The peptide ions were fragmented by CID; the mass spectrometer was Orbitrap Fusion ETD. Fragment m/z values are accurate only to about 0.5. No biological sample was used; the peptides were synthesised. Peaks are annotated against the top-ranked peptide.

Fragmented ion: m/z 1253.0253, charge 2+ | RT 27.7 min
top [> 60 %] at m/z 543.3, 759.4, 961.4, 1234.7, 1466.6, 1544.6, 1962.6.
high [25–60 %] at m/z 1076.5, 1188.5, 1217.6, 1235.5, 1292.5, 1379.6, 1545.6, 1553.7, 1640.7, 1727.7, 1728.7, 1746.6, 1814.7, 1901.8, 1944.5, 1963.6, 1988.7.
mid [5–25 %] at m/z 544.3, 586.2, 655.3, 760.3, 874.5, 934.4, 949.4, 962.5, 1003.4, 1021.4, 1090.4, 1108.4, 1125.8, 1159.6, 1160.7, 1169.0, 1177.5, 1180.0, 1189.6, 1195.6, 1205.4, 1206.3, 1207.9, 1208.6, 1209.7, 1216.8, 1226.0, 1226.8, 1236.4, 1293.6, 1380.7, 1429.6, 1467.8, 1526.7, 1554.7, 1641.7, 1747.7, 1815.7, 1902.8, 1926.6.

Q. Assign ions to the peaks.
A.
mz,ion
543.3,y4
759.4,y6
874.5,y7
961.4,y8
1076.5,y9
1205.4,y10
1292.5,y11
1379.6,y12
1466.6,y13
1553.7,y14
1640.7,y15
1727.7,y16
1814.7,y17
1901.8,y18
1988.7,y19
1125.8,y22²⁺
1169.0,y23²⁺
1217.6,y24²⁺
1429.6,b16
1544.6,b17
1746.6,b19
1962.6,b21
655.3,y5-NH3
1208.6,y24-H2O²⁺
586.2,b7-H2O
934.4,b11-H2O
1021.4,b12-H2O
1108.4,b13-H2O
544.3,y4+i
962.5,y8+i
1206.3,y10+i
1293.6,y11+i
1380.7,y12+i
1467.8,y13+i
1545.6,b17+i
1554.7,y14+i
1641.7,y15+i
1728.7,y16+i
1747.7,b19+i
1902.8,y18+i
1963.6,b21+i

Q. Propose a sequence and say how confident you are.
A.
1. APSSSSSSSSSSSSSEDSDSEPLWK (confidence 99%)

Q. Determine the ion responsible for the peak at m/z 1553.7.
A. m/z 1553.7, ion y14, the last 14 residues (SSSSEDSDSEPLWK), charge 1+.

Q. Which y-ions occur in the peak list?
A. y4, y6, y7, y8, y9, y10, y11, y12, y13, y14, y15, y16, y17, y18, y19, y22, y23 and y24.

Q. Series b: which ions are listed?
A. b16, b17, b19 and b21.